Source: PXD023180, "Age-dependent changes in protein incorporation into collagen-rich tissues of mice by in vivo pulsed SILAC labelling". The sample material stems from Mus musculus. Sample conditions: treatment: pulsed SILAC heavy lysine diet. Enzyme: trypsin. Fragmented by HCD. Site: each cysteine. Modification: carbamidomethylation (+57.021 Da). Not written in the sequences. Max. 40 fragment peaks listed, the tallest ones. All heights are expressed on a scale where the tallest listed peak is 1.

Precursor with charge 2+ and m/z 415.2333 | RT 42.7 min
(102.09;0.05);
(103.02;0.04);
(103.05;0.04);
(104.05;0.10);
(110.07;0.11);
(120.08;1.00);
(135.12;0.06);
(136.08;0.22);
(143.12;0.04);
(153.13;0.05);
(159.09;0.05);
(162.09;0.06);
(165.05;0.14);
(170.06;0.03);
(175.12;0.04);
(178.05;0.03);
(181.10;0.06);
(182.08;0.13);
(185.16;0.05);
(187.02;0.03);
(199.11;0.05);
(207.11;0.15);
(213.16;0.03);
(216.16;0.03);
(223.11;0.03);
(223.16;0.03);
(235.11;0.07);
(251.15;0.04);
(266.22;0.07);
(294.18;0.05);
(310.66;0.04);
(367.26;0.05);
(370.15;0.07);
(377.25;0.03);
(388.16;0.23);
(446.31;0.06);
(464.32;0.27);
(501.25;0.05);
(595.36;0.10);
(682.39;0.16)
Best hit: FSMPTLK[Label:13C(6)] (confidence 99%)
Mods: a heavy SILAC label on K7
Molecular formula: C32[13C]6H62N8O10S
Theoretical neutral mass: 828.4511 Da
Explained intensity: 57%
Bonds covered: 6 of 6
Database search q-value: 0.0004
Protein: AHNAK nucleoprotein (Ahnak, E9Q616)
Protein positions: 1133-1139
Protein's organism: Mus musculus
Measured neutral mass: 828.452 Da
Explained peaks:
mz,ion
120.08,immonium F
464.32,y4
682.39,y6
207.11,a2
595.36,y5
104.05,immonium M
266.22,y2
235.11,b2
446.31,y4-H2O
181.10,internal-PT-H2O
135.12,y1-H2O
199.11,internal-PT
153.13,y1
367.26,y3